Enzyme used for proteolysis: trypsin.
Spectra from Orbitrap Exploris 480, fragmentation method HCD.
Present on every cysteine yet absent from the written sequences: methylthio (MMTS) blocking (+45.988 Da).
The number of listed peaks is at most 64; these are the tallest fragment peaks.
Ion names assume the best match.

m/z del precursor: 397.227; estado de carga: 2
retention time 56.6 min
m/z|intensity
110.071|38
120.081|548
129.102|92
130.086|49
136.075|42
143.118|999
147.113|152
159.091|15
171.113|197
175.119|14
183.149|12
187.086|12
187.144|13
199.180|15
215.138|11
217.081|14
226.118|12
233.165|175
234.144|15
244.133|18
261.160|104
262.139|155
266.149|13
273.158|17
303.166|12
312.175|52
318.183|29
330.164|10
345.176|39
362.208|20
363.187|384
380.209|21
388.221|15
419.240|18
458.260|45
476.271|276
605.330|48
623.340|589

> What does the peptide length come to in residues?
The peptide is 7 residues long.

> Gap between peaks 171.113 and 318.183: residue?
Measured gap 147.070 versus residue mass 147.068: a match to phenylalanine (F).

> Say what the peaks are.
147.11: y1
262.14: y2
363.19: y3
476.27: y4
623.34: y5
312.18: y5^2
171.11: b2
318.18: b3
129.10: y1-H2O
130.09: y1-NH3
345.18: y3-H2O
458.26: y4-H2O
605.33: y5-H2O
303.17: y5-H2O^2
143.12: a2
388.22: precursor-H2O^2
187.14: int(LT-CO)
215.14: int(LT)
217.08: int(TD)
233.17: int(LF-CO)
261.16: int(LF)
330.16: int(LTD)
362.21: int(FLT)
120.08: immonium F

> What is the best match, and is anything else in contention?
GLFLTDK
P(correct): 99%

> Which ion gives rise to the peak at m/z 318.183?
The peak at m/z 318.183 comes from b3, that is, the first 3 residues (GLF), charge 1+.

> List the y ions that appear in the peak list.
y1, y2, y3, y4 and y5.